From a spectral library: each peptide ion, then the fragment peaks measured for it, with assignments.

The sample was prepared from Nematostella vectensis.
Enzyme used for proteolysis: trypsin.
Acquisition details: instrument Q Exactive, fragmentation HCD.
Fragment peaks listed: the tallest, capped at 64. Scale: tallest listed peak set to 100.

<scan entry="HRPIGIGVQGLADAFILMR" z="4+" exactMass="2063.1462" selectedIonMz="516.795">
<mz_values>143.118 158.093 169.133 171.113 175.119 183.149 185.166 186.087 187.071 191.118 197.128 199.181 217.137 219.113 227.175 233.164 261.159 277.140 289.135 294.168 306.159 320.190 323.713 339.197 359.173 366.219 401.756 402.216 405.174 415.754 419.244 421.242 424.266 465.785 479.782 494.298 499.289 499.783 508.215 508.293 532.328 550.838 556.322 561.324 564.835 579.324 600.352 648.860 657.867 670.390 674.404 679.396 692.411 693.386 731.432 750.433 766.924 802.510 830.498 865.460 936.496 958.560 1015.575 1021.556</mz_values>
<intensity_values>10 4 6 7 19 4 2 2 9 4 2 5 2 2 4 8 5 6 7 12 13 5 4 8 2 25 9 4 2 22 53 2 12 2 25 8 5 8 2 100 58 15 4 5 25 2 10 2 41 4 9 43 2 19 18 26 5 7 15 26 21 2 7 2</intensity_values>
<annotation>"internal IG-CO" "y(1)-NH3+" "" "internal IG" "y(1)+" "" "" "internal QG" "internal AD" "internal AF-CO" "" "internal IL-CO" "" "internal AF" "internal IL" "internal FI-CO" "internal FI" "b(2)-NH3+" "y(2)-NH3+" "b(2)+" "y(2)+" "b(9)+++" "" "b(10)+++" "" "b(7)++" "" "y(3)-NH3+" "internal ADAF" "b(8)++" "y(3)+" "" "internal RPIG" "" "b(9)++" "" "b(10)-H2O++" "b(10)-NH3++" "" "b(10)++" "y(4)+" "" "b(11)-NH3++" "b(5)+" "b(11)++" "" "b(12)++" "b(13)-H2O++" "b(13)++" "" "b(6)+" "y(5)+" "" "b(14)++" "b(7)+" "y(6)+" "b(15)++" "" "b(8)+" "y(7)+" "y(8)+" "b(9)+" "b(10)+" ""</annotation>
</scan>
Estimated probability: 99%

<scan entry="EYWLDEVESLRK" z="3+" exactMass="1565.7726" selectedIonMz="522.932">
<mz_values>110.071 120.081 129.102 130.065 132.081 136.076 147.113 159.092 170.060 183.113 183.149 187.086 200.143 201.123 202.086 211.144 217.081 220.097 229.118 245.076 246.126 247.108 252.168 255.149 265.118 272.175 275.102 293.113 300.170 303.215 307.684 324.227 344.146 358.161 366.223 375.234 398.170 416.299 419.887 421.739 430.745 433.188 461.181 488.259 503.330 504.270 544.801 559.795 614.365 616.339 622.309 629.327 632.372 637.840 664.865 721.384 731.440 847.411 858.436 860.483 975.510 1005.503 1088.596 1118.579</mz_values>
<intensity_values>3 3 19 7 10 32 3 100 11 5 5 16 3 9 5 8 8 3 13 17 5 36 3 12 29 21 4 4 4 3 3 3 4 8 7 3 3 3 9 9 11 3 9 28 19 4 33 4 3 3 4 5 32 10 8 4 17 3 6 9 22 6 5 3</intensity_values>
<annotation>"" "" "y(1)-H2O+" "" "" "Imm-Y" "y(1)+" "Imm-W" "" "internal SL-H2O" "" "" "" "internal SL" "" "" "internal ES" "" "internal LD" "internal DE" "" "" "y(4)++" "" "a(2)+" "internal WL-CO" "b(2)-H2O+" "b(2)+" "internal WL" "y(2)+" "y(5)-H2O++" "" "internal DEV" "internal LDE" "y(6)++" "" "" "y(3)+" "" "y(7)-H2O++" "y(7)++" "" "b(3)-H2O+" "y(8)++" "y(4)+" "" "y(9)++" "" "y(5)-H2O+" "" "" "y(10)-NH3++" "y(5)+" "y(10)++" "" "" "y(6)+" "" "" "y(7)+" "y(8)+" "" "y(9)+" ""</annotation>
</scan>
Estimated probability: 99%